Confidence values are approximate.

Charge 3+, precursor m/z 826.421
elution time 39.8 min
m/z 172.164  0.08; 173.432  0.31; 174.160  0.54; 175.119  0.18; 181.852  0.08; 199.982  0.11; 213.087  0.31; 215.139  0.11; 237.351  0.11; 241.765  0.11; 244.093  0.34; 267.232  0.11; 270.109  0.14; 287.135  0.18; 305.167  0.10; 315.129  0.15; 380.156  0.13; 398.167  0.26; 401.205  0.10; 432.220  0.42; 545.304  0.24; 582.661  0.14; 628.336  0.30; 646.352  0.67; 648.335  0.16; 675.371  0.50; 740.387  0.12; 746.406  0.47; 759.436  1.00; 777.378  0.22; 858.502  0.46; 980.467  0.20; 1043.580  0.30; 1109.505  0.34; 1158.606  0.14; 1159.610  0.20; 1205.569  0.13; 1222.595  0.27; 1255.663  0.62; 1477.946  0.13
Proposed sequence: SSSAIEKNYELPDGQVITIGAER (confidence 0.99)
Mods: none | Formula: C106H173N29O39 | Share of listed intensity explained: 68% | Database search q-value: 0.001 | Order not fixed by the main ion series: S1-Y9, G14-Q15, G20-E22
Peak annotations:
175.119  y1
432.220  y4
545.304  y5
646.352  y6
759.436  y7
858.502  y8
1043.580  y10
1158.606  y11
1255.663  y12
628.336  y12^2
980.467  b9
1109.505  b10
1222.595  b11
287.135  y2-NH3
740.387  y14-H2O^2
244.093  b3-H2O
315.129  b4-H2O
1205.569  b11-NH3
213.087  int(PD)
215.139  int(IT)
270.109  int(PDG)
398.167  int(PDGQ)
401.205  int(SAIE)
1159.610  y11 M+1

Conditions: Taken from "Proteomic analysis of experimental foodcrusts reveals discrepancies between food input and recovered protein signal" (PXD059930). Protein cleavage by trypsin. Fragment spectra were generated by HCD and measured on Orbitrap Fusion.